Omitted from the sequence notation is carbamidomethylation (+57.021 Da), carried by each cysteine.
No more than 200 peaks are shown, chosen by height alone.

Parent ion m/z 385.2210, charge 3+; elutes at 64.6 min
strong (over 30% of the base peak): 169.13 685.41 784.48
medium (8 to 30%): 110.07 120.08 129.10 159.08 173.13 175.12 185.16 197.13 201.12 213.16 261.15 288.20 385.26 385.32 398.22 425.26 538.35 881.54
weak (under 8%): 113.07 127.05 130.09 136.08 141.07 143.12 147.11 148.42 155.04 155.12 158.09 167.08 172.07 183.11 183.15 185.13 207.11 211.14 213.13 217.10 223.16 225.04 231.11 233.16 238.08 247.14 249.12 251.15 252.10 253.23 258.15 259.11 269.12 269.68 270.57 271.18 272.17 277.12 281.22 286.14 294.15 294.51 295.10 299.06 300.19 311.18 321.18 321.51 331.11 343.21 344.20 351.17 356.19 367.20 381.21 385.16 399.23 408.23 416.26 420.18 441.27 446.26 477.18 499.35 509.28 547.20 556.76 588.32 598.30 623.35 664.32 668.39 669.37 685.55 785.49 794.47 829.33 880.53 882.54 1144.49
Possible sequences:
  TGNPVFLHIR - 99%
Theoretical neutral mass: 1152.6404 Da | Matched intensity: 56% | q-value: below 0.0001 | From protein: ubiquitinyl hydrolase 1 (g.38143, A0A1B6GEU8) | Residues: 65-74
Explained peaks: 110.07 -> immonium H | 120.08 -> immonium F | 141.07 -> b2-H2O+ | 158.09 -> y1-NH3+ | 159.08 -> b2+ | 169.13 -> PV-CO internal | 172.07 -> GN internal | 175.12 -> y1+ | 197.13 -> PV internal | 213.13 -> y3++ | 223.16 -> LH-CO internal | 247.14 -> VF internal | 251.15 -> LH internal | 269.12 -> GNP internal | 269.68 -> y4++ | 271.18 -> y2-NH3+ | 288.20 -> y2+ | 294.51 -> y7+++ | 343.21 -> y5++ | 344.20 -> PVF internal | 398.22 -> FLH internal | 408.23 -> y3-NH3+ | 425.26 -> y3+ | 441.27 -> y7++ | 538.35 -> y4+ | 598.30 -> b6-H2O+ | 668.39 -> y5-NH3+ | 685.41 -> y5+ | 784.48 -> y6+ | 785.49 -> y6+ isotope | 881.54 -> y7+

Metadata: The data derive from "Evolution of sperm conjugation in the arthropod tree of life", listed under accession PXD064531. Recorded for this sample: organism: Cuerna striata; material: spermatostyles (pooled from several males); extract: SDS-PAGE gel slice, in-gel tryptic digest; fraction: gel slice 2. Proteins were digested with trypsin. MS/MS acquired on Orbitrap Fusion Lumos.